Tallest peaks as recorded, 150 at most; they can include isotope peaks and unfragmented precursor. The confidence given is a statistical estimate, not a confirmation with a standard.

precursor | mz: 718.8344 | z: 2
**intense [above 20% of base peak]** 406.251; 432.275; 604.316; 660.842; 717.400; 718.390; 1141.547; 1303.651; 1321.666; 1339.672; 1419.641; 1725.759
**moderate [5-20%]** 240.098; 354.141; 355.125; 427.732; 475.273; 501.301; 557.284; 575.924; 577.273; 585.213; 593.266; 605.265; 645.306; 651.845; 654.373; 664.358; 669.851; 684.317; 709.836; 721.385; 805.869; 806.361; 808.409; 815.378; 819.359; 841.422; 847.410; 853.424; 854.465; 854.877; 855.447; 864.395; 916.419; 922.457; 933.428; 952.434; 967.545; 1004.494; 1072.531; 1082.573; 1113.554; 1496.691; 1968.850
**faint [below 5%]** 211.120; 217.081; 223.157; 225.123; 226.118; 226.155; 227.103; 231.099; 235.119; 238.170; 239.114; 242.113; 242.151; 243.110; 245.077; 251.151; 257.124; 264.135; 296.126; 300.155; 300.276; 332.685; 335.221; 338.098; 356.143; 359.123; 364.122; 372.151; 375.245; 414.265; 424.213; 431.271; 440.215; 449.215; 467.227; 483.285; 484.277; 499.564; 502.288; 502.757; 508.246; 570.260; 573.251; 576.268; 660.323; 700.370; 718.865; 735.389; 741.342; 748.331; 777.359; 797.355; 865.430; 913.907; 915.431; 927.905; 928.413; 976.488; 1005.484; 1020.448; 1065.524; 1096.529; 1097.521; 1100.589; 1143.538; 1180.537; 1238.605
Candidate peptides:
#1 QQDLHLES(ph)PQR(+6) - confident, 99%
Modified residues: phosphorylation on S8 and a heavy SILAC label on R11
Molecular formula: C50[13C]6H92N19O23P
Share of listed intensity explained: 23%
Bonds covered: 7 of 10
From protein: Coiled-coil domain-containing protein 86 (CCDC86, Q9H6F5)
Position in protein: 95-105
Measured neutral mass: 1435.654 Da
Residues the ladder does not order: P9-R11
Matched peaks: 239.114 b2-H2O, 240.098 b2-NH3, 257.124 b2, 354.141 b3-H2O, 355.125 b3-NH3, 372.151 b3, 406.251 y3, 427.732 y7-H3PO4++, 467.227 b4-H2O, 475.273 y4-H3PO4, 484.277 y8-H3PO4++, 573.251 y4, 604.316 y5-H3PO4, 605.265 b5-NH3, 669.851 precursor-H3PO4++, 709.836 precursor-H2O++, 735.389 b6, 797.355 y6-H2O, 815.378 y6, 847.410 b7-NH3, 854.465 y7-H3PO4, 933.428 b8-H3PO4, 952.434 y7, 967.545 y8-H3PO4, 1065.524 y8, 1082.573 y9-H3PO4, 1180.537 y9

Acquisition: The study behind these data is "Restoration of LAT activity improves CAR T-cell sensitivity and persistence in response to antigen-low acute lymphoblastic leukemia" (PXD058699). Species sampled: Homo sapiens. Proteins were proteolysed with trypsin. The mass spectrometer used for acquisition was Q Exactive HF-X. Fragment peaks have been charge-reduced to 1+ wherever their charge could be determined.